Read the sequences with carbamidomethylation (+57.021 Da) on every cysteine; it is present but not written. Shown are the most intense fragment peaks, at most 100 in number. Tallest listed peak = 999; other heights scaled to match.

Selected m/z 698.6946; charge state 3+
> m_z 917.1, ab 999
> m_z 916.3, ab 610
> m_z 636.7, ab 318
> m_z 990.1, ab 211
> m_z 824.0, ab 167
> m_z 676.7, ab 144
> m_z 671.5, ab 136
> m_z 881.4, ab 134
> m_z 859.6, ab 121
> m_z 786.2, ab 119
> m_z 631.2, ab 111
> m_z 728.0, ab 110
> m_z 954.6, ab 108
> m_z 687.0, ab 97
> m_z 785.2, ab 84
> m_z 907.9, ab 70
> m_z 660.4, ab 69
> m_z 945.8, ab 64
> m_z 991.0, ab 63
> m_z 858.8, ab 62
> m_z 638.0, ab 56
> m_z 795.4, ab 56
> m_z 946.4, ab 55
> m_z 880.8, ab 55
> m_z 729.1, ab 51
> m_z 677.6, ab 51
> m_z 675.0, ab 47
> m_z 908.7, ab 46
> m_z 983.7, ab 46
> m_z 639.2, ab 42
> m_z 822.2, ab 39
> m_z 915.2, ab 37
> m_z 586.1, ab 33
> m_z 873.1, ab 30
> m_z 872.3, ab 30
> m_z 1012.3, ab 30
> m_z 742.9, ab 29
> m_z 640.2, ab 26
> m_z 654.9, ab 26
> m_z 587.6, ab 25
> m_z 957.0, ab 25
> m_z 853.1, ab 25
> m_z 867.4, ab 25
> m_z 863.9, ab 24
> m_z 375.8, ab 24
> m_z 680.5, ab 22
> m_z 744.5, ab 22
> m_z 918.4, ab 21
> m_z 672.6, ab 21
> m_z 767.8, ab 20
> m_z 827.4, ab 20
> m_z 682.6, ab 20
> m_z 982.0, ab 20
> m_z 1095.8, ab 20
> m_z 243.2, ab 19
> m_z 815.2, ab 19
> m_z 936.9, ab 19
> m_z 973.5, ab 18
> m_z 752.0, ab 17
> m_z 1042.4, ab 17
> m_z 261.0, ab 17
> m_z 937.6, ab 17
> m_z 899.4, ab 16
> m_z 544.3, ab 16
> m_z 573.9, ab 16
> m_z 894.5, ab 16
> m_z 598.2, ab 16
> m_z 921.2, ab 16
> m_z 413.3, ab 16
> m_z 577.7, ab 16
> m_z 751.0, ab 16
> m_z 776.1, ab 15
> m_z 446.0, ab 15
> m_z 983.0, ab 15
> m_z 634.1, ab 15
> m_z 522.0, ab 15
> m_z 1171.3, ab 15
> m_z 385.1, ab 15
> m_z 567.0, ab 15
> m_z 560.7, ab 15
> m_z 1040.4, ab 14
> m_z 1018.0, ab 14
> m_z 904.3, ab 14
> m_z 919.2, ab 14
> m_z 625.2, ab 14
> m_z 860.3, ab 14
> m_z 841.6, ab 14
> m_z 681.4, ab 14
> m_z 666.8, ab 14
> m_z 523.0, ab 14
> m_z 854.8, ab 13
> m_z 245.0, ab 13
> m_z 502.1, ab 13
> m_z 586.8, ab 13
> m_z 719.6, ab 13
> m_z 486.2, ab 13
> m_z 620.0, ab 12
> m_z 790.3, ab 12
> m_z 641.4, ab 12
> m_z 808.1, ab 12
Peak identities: {"744.5": "y7", "795.4": "y14^2", "824.0": "y15^2", "954.6": "y17^2", "636.7": "y17^3", "1012.3": "y18^2", "881.4": "b16^2 or y16^2"}
Suggested sequence: ADFNGSELQKMELGKIEGK (99%)
Mods: none
Elemental formula: C90H148N24O31S
Calculated monoisotopic mass: 2093.0463 Da
Precursor error: +7.5 ppm
Bond coverage: 5 of 18
From protein: Phosphoribosylformylglycinamidine synthase subunit PurL (purL, A0A2T5IIH5)
Residues the ladder does not order: F3-N4, S6-E12, L13-K19

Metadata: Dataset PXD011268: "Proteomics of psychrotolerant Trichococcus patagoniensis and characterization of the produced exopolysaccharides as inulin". Source species: Trichococcus patagoniensis. Recorded for this sample: strain: DSM 18806T; material: cells; treatment: growth at 30 °C; extract: French press lysate, in-gel tryptic digest; fraction: gel slice a. Proteolytic enzyme: trypsin. Setup: LTQ Orbitrap, CID. MS2 resolution: low (0.5 m/z tolerance).